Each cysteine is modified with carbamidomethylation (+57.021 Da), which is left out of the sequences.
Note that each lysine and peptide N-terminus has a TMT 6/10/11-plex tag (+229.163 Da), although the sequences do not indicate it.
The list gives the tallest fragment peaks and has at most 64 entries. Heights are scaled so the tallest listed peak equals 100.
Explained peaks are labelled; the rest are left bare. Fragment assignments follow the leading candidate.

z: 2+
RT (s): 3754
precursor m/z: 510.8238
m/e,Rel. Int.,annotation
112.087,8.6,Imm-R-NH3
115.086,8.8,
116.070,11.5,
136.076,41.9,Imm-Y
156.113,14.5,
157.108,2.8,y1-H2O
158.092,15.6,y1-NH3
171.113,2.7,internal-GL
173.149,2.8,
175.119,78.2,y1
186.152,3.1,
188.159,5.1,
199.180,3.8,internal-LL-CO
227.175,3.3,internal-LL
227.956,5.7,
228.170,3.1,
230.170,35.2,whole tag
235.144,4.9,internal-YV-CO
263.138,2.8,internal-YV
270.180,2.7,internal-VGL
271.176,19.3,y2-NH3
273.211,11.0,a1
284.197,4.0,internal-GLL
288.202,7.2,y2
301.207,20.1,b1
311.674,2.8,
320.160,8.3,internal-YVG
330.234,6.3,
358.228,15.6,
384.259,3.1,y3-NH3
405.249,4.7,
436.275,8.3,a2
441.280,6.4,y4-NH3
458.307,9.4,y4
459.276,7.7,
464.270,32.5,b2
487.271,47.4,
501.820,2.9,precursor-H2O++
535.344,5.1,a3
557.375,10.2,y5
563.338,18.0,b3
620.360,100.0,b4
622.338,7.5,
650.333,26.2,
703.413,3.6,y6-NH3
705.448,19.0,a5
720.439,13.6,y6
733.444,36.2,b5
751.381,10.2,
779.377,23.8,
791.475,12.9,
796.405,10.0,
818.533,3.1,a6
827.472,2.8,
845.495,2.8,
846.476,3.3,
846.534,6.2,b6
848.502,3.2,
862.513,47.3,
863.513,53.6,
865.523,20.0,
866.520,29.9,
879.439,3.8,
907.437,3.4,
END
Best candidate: AYVGLLR (99%)
PTMs: only the fixed ones; Chemical formula: C45[13C]4H82N11[15N]O11; Calculated mass: 1019.6331 Da; Error: -0.0 ppm; Share of listed intensity explained: 58%

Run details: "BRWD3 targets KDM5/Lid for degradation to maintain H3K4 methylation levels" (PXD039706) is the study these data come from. The sample under study is from Drosophila melanogaster. Sample details: material: embryos; time: 18-24 h after egg laying; extract: anti-HA immunoprecipitation; mixed conditions: BRWD3-HA IP and Oregon-R control IP, 3 replicates each. Peptides were produced with trypsin as the protease. Acquisition: HCD on Orbitrap Fusion.